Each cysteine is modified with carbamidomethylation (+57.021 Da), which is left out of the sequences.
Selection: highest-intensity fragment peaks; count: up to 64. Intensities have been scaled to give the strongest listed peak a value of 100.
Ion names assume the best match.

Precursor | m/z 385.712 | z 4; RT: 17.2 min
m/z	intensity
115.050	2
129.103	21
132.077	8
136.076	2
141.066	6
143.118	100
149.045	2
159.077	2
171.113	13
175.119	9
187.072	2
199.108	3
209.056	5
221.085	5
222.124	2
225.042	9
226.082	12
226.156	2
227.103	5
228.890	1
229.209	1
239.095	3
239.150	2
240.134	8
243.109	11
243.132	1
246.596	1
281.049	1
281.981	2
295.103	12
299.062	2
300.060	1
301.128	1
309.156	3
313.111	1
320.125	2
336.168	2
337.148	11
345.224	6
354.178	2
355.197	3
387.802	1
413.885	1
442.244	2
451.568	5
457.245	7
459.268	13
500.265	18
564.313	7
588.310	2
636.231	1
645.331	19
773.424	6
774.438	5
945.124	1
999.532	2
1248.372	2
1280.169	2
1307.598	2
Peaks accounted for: 143.118 (a2), 645.331 (y6), 500.265 (y9 2+), 459.268 (y4), 171.113 (b2), 243.109 (internal NQ), 175.119 (y1), 564.313 (y10 2+), 457.245 (y12 3+), 773.424 (y7), 345.224 (y3), 227.103 (internal PE), 199.108 (internal PE-CO), 355.197 (internal KPE), 187.072 (internal GE), 588.310 (y5), 442.244 (y4-NH3), 159.077 (internal GE-CO), 226.156 (internal KP)
Match: GLNQKPEKGENGIR - confident, 99%
Modifications: none
Chemical formula: C64H110N22O22
Monoisotopic mass: 1538.8165 Da
Share of listed intensity explained: 60%
Protein match: Solute carrier family 15 member 1 (SLC15A1, P46059)

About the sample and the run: The sample analysed here came from Homo sapiens. Spectra were acquired by HCD fragmentation.